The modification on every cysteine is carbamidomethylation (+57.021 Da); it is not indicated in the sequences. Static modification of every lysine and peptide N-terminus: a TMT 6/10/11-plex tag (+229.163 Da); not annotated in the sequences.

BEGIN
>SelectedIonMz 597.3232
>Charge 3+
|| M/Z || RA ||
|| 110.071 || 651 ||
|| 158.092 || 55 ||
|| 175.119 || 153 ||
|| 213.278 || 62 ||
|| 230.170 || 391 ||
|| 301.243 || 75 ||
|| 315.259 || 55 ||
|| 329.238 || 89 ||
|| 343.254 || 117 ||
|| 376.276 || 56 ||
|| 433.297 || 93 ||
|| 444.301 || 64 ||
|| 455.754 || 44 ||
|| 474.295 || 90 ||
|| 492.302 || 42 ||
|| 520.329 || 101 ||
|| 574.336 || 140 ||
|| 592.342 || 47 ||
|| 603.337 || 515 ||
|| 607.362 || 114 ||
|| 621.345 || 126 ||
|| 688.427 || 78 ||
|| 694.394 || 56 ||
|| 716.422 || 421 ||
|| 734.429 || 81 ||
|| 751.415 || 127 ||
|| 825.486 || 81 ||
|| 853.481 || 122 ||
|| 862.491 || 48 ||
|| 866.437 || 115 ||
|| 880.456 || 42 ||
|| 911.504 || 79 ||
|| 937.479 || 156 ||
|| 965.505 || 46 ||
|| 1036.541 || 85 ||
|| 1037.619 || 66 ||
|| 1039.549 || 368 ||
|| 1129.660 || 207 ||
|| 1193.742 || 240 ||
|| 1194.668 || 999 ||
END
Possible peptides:
- LMELHGEGSSSGK 0.99
Monoisotopic mass: 1788.9446 Da | Explained intensity: 57% | Cleavages seen: 12 of 12 | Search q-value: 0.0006 | Taxon: Homo sapiens | Neutral mass: 1788.948 Da | Residues the ladder does not order: none
Peak assignments: [(376.276, "y1"), (433.297, "y2"), (520.329, "y3"), (607.362, "y4"), (694.394, "y5"), (751.415, "y6"), (880.456, "y7"), (937.479, "y8"), (343.254, "b1"), (474.295, "b2"), (603.337, "b3"), (716.422, "b4"), (853.481, "b5"), (455.754, "b6++"), (1039.549, "b7"), (315.259, "a1"), (688.427, "a4"), (825.486, "a5"), (110.071, "imm H"), (230.170, "cleaved tag")]

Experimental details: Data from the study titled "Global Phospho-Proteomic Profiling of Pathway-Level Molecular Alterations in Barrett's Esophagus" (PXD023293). The analysed material came from Homo sapiens. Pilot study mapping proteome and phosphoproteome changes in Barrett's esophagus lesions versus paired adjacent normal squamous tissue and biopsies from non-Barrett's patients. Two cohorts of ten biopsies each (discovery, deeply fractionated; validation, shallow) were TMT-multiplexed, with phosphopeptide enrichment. The sample: material: esophageal biopsy; multiplexed: Barrett's esophagus, paired adjacent normal and non-Barrett's control biopsies. Protein digestion was performed with trypsin. Instrument | Q Exactive HF-X. The software merged each recognised isotope cluster into one peak at charge 1.